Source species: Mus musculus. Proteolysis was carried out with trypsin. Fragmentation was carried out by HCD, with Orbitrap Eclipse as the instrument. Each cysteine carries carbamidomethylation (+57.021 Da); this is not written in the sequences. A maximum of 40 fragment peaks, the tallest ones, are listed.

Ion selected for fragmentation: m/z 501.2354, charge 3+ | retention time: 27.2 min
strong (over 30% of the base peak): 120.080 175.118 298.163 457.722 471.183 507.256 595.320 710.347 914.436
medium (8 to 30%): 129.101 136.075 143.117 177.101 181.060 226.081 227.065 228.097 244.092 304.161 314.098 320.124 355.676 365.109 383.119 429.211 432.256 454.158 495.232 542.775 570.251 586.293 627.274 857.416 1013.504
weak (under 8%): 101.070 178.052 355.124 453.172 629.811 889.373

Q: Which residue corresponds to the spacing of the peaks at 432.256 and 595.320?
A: The step is 163.064; tyrosine (Y) has residue mass 163.063 and matches it.

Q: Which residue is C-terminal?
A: R (arginine).

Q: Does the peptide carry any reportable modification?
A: Modifications to report: none.

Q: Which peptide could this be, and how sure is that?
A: QDSSAVGFDYKER
Confidence: 0.99

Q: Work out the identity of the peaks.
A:
y1+ 175.118
y2+ 304.161
y3+ 432.256
y4+ 595.320
y4++ 298.163
y5+ 710.347
y5++ 355.676
y6+ 857.416
y6++ 429.211
y7+ 914.436
y7++ 457.722
y8+ 1013.504
y8++ 507.256
y9++ 542.775
y10++ 586.293
y11++ 629.811
b2+ 244.092
b2-H2O+ 226.081
b2-NH3+ 227.065
b3-NH3+ 314.098
b5-H2O+ 471.183
b6-H2O+ 570.251
b7-H2O+ 627.274
b9-H2O+ 889.373
a1+ 101.070
p-H2O+++ 495.232
internal GFD 320.124
immonium F 120.080
immonium Y 136.075